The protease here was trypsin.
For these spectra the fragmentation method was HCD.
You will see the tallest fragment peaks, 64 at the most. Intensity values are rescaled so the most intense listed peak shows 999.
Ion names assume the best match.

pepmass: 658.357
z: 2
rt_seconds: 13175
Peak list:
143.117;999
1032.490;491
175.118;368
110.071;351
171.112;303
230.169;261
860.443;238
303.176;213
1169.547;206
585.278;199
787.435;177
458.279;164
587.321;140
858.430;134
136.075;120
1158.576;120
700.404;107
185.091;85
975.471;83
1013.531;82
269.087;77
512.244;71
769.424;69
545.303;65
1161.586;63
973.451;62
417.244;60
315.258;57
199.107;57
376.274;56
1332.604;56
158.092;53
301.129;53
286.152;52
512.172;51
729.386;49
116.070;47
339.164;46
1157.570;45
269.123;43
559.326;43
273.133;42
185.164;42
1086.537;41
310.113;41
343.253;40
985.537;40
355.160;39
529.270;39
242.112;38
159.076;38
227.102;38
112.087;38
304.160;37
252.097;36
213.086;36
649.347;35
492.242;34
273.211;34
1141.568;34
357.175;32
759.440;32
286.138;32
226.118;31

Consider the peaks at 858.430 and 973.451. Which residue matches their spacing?
Taking the difference yields 115.021, in agreement with aspartate (D), residue mass 115.027.

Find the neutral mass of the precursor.
In daltons, 1314.699, from (m/z − 1.00728) × 2.

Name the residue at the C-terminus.
Arginine, written R.

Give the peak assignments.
[(112.087, "immonium R-NH3"), (158.092, "y1-NH3"), (175.118, "y1"), (230.169, "intact tag"), (286.152, "y2-NH3"), (303.176, "y2"), (315.258, "a1"), (343.253, "b1"), (355.160, "internal-PEQ"), (458.279, "b2"), (512.244, "y4-NH3"), (529.270, "y4"), (559.326, "a3"), (587.321, "b3"), (649.347, "precursor-H2O++"), (700.404, "b4"), (729.386, "y6"), (759.440, "a5"), (769.424, "b5-H2O"), (787.435, "b5"), (858.430, "y7"), (973.451, "y8"), (985.537, "a7"), (1013.531, "b7")]

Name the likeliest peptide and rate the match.
(tmt)-LDELSPEQR (prob. 99%)

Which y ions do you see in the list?
y1, y2, y4, y6, y7 and y8.

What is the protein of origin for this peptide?
Cilia- and flagella-associated protein 157 (CFAP157, A8JID5), residues 986 to 994; number of other genes with the same peptide: 1.

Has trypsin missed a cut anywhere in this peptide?
None were missed.

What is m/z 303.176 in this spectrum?
You are looking at y2 at m/z 303.176, which corresponds to the last 2 residues (QR), charge 1+.